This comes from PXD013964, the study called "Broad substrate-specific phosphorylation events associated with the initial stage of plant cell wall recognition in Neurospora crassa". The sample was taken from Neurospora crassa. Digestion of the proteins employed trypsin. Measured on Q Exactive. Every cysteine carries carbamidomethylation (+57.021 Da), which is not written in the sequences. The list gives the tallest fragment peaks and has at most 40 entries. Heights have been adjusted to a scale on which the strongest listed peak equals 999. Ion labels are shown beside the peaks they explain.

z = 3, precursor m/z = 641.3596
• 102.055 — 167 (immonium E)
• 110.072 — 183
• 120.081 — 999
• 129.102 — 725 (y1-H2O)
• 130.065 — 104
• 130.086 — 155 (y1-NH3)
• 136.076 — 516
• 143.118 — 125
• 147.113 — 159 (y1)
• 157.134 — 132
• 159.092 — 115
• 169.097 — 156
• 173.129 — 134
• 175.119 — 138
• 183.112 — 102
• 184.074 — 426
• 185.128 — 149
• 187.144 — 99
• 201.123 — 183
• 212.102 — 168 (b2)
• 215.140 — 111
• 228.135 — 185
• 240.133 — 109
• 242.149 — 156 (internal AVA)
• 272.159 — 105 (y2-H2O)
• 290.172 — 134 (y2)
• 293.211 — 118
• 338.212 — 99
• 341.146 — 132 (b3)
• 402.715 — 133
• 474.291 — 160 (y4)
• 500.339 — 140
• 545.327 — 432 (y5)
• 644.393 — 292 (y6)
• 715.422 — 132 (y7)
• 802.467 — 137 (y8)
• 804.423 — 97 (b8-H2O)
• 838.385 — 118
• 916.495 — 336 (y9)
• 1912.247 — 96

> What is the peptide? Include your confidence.
NPEPALLSALNSAVAALE(+14.02)K
Match confidence: fairly confident

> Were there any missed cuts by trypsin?
No missed cleavages.

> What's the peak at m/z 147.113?
The peak at m/z 147.113 comes from y1, that is, the last residue (K), charge 1+.